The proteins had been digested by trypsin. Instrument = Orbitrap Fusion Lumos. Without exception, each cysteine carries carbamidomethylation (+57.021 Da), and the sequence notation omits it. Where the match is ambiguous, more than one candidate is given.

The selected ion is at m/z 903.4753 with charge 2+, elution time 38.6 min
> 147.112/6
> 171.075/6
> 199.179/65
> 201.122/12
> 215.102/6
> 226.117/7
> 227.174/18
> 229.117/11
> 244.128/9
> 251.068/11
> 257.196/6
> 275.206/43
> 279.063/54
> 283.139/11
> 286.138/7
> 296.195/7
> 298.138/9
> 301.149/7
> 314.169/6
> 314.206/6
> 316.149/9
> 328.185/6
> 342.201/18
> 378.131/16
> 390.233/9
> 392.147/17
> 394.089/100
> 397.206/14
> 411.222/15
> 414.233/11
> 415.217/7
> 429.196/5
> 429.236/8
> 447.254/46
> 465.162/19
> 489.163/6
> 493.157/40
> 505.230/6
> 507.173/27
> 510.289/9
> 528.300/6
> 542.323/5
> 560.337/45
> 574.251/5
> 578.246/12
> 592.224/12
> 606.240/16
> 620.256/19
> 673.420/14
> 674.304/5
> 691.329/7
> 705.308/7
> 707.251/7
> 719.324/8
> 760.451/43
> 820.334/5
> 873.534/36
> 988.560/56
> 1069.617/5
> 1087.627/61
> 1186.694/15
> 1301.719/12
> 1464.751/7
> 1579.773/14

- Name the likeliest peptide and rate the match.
  LLDM(diox)DVVDISIIGDKK, probability 0.90

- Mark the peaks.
  147.112: y1 +K, 275.206: y2 +K, 390.233: y3 +D, 447.254: y4 +G, 560.337: y5 +I, 673.420: y6 +I, 760.451: y7 +S, 873.534: y8 +I, 988.560: y9 +D, 1087.627: y10 +V, 1186.694: y11 +V, 1301.719: y12 +D, 1464.751: y13 +M(diox), 1579.773: y14 +D, 227.174: b2 +LL, 342.201: b3 +D, 505.230: b4 +M(diox), 620.256: b5 +D, 719.324: b6 +V, 257.196: y2-H2O, 542.323: y5-H2O, 1069.617: y10-H2O, 199.179: a2, 314.206: a3, 691.329: a6, 201.122: internal-IS, 215.102: internal-DV, 229.117: internal-LD, 244.128: internal-DK, 251.068: internal-DM(diox)-CO, 279.063: internal-DM(diox), 286.138: internal-IGD, 298.138: internal-DIS-H2O, 301.149: internal-GDK, 314.169: internal-DVV, 316.149: internal-DIS, 328.185: internal-VDI, 378.131: internal-M(diox)DV, 392.147: internal-LDM(diox), 394.089: internal-DM(diox)D, 414.233: internal-IGDK, 415.217: internal-VDIS, 429.196: internal-DVVD, 493.157: internal-DM(diox)DV, 507.173: internal-LDM(diox)D

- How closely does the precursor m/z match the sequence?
  Theoretical m/z = 903.4819, thus error = -7.3 ppm.

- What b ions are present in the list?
  b2, b3, b4, b5 and b6.